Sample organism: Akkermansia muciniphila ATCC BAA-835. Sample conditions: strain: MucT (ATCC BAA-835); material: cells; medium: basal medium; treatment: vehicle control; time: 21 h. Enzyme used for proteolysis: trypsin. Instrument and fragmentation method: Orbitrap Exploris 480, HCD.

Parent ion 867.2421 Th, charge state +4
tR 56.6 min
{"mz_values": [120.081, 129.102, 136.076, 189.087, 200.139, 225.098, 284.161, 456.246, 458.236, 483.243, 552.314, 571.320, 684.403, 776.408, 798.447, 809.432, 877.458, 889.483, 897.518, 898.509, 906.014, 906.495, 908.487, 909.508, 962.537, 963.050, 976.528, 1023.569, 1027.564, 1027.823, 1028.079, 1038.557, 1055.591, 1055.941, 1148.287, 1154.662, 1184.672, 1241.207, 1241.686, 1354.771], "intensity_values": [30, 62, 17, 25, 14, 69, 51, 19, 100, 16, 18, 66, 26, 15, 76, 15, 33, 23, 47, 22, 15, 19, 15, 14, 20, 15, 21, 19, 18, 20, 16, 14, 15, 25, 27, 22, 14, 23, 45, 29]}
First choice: TSLPASSLVETVANKIKQMILSGSLVNILPGER
P(correct): 0.90
Close rivals: none found
Chemical formula: C152H265N41O48S
Precursor error: +3.4 ppm
Bonds covered: 11 of 32
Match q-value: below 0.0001
Observed mass: 3464.939 Da
Assigned peaks: 458.236 is y4 | 571.320 is y5 | 684.403 is y6 | 798.447 is y7 | 897.518 is y8 | 1154.662 is y11 | 1241.686 is y12 | 1354.771 is y13 | 1241.207 is y23²⁺ | 1055.591 is y30³⁺ | 189.087 is b2 | 284.161 is b3-H2O | 456.246 is PASSL internal